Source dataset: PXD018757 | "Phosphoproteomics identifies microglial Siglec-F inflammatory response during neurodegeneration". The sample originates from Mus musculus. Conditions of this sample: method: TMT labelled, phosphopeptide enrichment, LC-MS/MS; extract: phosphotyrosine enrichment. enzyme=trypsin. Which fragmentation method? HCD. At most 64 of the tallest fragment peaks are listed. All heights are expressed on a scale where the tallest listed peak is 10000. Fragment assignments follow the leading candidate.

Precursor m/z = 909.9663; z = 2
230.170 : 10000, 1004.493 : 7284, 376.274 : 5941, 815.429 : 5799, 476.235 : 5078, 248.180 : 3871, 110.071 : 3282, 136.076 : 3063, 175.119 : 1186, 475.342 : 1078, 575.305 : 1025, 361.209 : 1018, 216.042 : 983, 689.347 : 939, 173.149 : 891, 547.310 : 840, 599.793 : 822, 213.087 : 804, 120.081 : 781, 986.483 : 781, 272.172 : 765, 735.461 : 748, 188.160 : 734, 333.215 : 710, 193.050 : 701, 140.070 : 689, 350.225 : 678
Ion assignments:
376.274 y1
475.342 y2
815.429 y4
361.209 b1
476.235 b2
575.305 b3
689.347 b5
1004.493 b8
986.483 b8-H2O
333.215 a1
547.310 a3
213.087 internal-DP
136.076 imm. Y
216.042 imm. Y(ph)
230.170 cleaved tag
Proposed sequence: (+229.16)-MDVGGLSDPY(+79.97)VK(+229.16)
Confidence in the match: 99%
Could also be: none
Explained intensity: 75% | Bond coverage: 7 of 11 | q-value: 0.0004 | Measured neutral mass: 1817.918 Da | Order not fixed by the main ion series: L6-D8, P9-Y10